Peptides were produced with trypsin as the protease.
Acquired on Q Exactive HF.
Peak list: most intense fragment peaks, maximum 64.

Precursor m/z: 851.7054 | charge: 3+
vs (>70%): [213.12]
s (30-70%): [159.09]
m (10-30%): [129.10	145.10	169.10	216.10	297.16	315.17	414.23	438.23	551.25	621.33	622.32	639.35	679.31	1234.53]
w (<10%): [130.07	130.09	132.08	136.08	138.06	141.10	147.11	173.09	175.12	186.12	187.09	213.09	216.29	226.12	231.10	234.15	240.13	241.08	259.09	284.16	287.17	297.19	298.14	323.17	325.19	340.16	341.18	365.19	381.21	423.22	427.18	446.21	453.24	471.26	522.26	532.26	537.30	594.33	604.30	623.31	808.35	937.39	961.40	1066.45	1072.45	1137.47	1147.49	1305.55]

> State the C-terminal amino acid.
Lysine, written K.

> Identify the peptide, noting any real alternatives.
TAWSTEEEGKEAPAEEEGAGEMSK (secure)

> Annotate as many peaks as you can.
y1 147.11, y2 234.15, y3 365.19, y5 551.25, y7 679.31, y7^2+ 340.16, y8 808.35, y9 937.39, y10 1066.45, y11 1137.47, y12 1234.53, y13 1305.55, b2 173.09, b4 446.21, y1-18 129.10, y1-17 130.09, a2 145.10, internal-APA 240.13, internal-EGK-18 297.16, internal-EAP 298.14, internal-EGK 315.17, internal-PAEE 427.18, W immonium 159.09

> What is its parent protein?
protein S-acyltransferase (CNMCM8927_001440, A0AAN5YIQ4, Aspergillus lentulus), residues 155 to 178 (not unique: other genes encoding it, 1).

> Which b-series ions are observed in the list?
b2 and b4.

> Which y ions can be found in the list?
y1, y2, y3, y5, y7, y8, y9, y10, y11, y12 and y13.

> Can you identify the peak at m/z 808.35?
m/z 808.35 is assigned as y8, that is, the last 8 residues (EGAGEMSK), charge 1+.